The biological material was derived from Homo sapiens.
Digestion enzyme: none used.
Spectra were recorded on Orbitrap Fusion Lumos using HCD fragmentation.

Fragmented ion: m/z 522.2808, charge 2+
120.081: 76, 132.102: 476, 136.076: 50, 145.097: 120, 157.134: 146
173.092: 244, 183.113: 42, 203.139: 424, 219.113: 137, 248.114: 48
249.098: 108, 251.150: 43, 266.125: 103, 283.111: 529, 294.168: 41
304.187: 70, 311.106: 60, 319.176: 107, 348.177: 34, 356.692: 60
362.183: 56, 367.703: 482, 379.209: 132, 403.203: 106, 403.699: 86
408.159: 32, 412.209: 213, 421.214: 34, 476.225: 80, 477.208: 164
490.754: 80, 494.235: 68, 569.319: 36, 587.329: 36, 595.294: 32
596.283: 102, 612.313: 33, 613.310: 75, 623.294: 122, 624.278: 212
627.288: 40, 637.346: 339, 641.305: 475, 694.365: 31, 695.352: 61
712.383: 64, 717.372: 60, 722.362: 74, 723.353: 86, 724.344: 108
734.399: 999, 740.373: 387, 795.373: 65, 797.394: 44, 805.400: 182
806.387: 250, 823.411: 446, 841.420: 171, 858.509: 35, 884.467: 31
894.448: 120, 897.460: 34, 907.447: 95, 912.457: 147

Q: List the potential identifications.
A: QHIDFVTAI
Assignment confidence: firm

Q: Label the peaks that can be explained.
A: 120.081 -> imm. F | 132.102 -> y1 | 145.097 -> int TA-CO | 173.092 -> int TA | 203.139 -> y2 | 248.114 -> b2-H2O | 249.098 -> b2-NH3 | 251.150 -> int HI | 266.125 -> b2 | 304.187 -> y3 | 362.183 -> b3-NH3 | 379.209 -> b3 | 412.209 -> b7-H2O++ | 421.214 -> b7++ | 476.225 -> b4-H2O | 477.208 -> b4-NH3 | 494.235 -> b4 | 613.310 -> a5 | 623.294 -> b5-H2O | 624.278 -> b5-NH3 | 641.305 -> b5 | 712.383 -> a6 | 722.362 -> b6-H2O | 723.353 -> b6-NH3 | 740.373 -> b6 | 823.411 -> b7-H2O | 841.420 -> b7 | 884.467 -> a8 | 894.448 -> b8-H2O | 912.457 -> b8

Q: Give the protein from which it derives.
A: WD repeat-containing protein 44 (WDR44, Q5JSH3), residues 645 to 653.

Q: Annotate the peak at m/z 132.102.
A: m/z 132.102 is labelled y1, which refers to the last residue (I), charge 1+.